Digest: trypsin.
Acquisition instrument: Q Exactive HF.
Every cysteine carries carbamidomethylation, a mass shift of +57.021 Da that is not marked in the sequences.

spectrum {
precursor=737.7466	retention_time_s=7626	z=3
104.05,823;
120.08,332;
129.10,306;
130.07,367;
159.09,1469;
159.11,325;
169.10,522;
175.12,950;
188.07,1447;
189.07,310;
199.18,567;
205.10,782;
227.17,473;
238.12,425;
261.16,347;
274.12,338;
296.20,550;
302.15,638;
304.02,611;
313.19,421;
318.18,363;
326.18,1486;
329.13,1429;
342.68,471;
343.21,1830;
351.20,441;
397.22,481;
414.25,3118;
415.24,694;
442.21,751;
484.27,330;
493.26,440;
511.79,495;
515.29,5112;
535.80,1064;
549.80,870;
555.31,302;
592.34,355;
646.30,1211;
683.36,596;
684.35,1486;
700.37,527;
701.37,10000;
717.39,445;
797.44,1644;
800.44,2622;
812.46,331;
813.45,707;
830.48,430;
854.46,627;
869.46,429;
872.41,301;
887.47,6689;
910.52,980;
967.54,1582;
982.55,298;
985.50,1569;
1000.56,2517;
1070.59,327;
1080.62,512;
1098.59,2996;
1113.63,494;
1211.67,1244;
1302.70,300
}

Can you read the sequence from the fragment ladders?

With a charge of 3+, the precursor at m/z 737.7466 amounts to 2210.218 Da as a neutral molecule.

y ions in order from the C-terminus, measured from water plus a proton (19.018):
y1 175.12: +156.10 = R
y3 343.21: +168.09 = possibly A + P (order not shown)
y4 414.25: +71.04 = A
y5 515.29: +101.04 = T
y6 701.37: +186.08 = W
y7 800.44: +99.07 = V
y8 887.47: +87.03 = S
y9 1000.56: +113.09 = L/I
y10 1113.63: +113.07 = L/I
What is left from the last y ion to MH+: 1097.60 = a stretch that the mass alone does not identify

From a start of one proton (1.007), the b ions read from the N-terminal end:
b(n) 684.35: +683.34 = a stretch that the mass alone does not identify
b(n) 797.44: +113.09 = L/I
b(n) 910.52: +113.08 = L/I
b(n) 967.54: +57.02 = G
b(n) 1098.59: +131.05 = M
b(n) 1211.67: +113.08 = L/I

Partial sequence: <683.34>LLGMLLSVWTA<168.09>R. Any L could be I.

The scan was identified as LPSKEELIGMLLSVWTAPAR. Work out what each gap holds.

683.34 Da is LPSKEE, whose residues add up to 683.349.
168.09 Da is PA, whose residues add up to 168.090.
Peptide mass: 2210.213 Da (calculated).

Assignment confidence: confident, 99%
Peak annotations: 104.05 immonium M; 159.09 immonium W; 169.10 internal-AP; 175.12 y1; 189.07 internal-GM; 199.18 internal-LI-CO; 227.17 internal-LI; 302.15 internal-IGM; 313.19 internal-PSK; 326.18 y3-NH3; 343.21 y3; 397.22 y4-NH3; 414.25 y4; 515.29 y5; 549.80 b10^2+; 683.36 y6-H2O; 684.35 b6; 701.37 y6; 797.44 b7; 800.44 y7; 869.46 y8-H2O; 887.47 y8; 910.52 b8; 967.54 b9; 982.55 y9-H2O; 1000.56 y9; 1070.59 a10; 1098.59 b10; 1113.63 y10; 1211.67 b11